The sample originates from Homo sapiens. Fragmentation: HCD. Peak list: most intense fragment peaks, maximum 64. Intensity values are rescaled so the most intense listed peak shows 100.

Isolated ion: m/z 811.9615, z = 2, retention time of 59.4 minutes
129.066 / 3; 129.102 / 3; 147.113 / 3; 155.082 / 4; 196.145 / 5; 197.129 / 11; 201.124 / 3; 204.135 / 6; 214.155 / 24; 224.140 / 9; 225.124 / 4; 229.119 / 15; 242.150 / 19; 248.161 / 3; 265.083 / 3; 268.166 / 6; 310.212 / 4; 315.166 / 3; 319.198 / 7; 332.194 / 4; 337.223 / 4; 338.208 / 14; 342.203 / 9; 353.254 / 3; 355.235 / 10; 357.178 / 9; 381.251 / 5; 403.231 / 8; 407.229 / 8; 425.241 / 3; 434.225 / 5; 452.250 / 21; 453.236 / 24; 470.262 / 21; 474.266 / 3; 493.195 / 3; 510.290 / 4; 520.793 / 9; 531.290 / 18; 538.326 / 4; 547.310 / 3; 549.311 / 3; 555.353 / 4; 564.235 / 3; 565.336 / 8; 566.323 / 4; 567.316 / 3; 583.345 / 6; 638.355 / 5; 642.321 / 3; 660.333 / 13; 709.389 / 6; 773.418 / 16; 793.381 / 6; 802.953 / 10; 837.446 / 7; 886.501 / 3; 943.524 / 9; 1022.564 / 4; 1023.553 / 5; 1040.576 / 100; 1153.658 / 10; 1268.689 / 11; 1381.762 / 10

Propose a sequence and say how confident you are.
QLLDLPGIIEGAAQGK - confident, 99%

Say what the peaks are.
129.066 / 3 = internal GA; 129.102 / 3 = y1-H2O; 147.113 / 3 = y1; 155.082 / 4 = internal PG; 196.145 / 5 = unassigned; 197.129 / 11 = unassigned; 201.124 / 3 = internal LD-CO; 204.135 / 6 = y2; 214.155 / 24 = a2; 224.140 / 9 = b2-H2O; 225.124 / 4 = b2-NH3; 229.119 / 15 = internal LD; 242.150 / 19 = b2; 248.161 / 3 = unassigned; 265.083 / 3 = unassigned; 268.166 / 6 = internal LPG; 310.212 / 4 = unassigned; 315.166 / 3 = y3-NH3; 319.198 / 7 = unassigned; 332.194 / 4 = y3; 337.223 / 4 = b3-H2O; 338.208 / 14 = b3-NH3; 342.203 / 9 = internal LLD; 353.254 / 3 = unassigned; 355.235 / 10 = b3; 357.178 / 9 = unassigned; 381.251 / 5 = internal LPGI; 403.231 / 8 = y4; 407.229 / 8 = unassigned; 425.241 / 3 = unassigned; 434.225 / 5 = unassigned; 452.250 / 21 = b4-H2O; 453.236 / 24 = b4-NH3; 470.262 / 21 = b4; 474.266 / 3 = y5; 493.195 / 3 = unassigned; 510.290 / 4 = internal PGIIE; 520.793 / 9 = y11 2+; 531.290 / 18 = y6; 538.326 / 4 = unassigned; 547.310 / 3 = unassigned; 549.311 / 3 = unassigned; 555.353 / 4 = a5; 564.235 / 3 = unassigned; 565.336 / 8 = b5-H2O; 566.323 / 4 = b5-NH3; 567.316 / 3 = internal PGIIEG; 583.345 / 6 = b5; 638.355 / 5 = unassigned; 642.321 / 3 = y7-H2O; 660.333 / 13 = y7; 709.389 / 6 = unassigned; 773.418 / 16 = y8; 793.381 / 6 = unassigned; 802.953 / 10 = parent-H2O 2+; 837.446 / 7 = unassigned; 886.501 / 3 = y9; 943.524 / 9 = y10; 1022.564 / 4 = y11-H2O; 1023.553 / 5 = y11-NH3; 1040.576 / 100 = y11; 1153.658 / 10 = y12; 1268.689 / 11 = y13; 1381.762 / 10 = y14

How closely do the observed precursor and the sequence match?
Compared with the calculated m/z (811.9592), the error amounts to +2.8 ppm.

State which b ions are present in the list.
b2, b3, b4 and b5.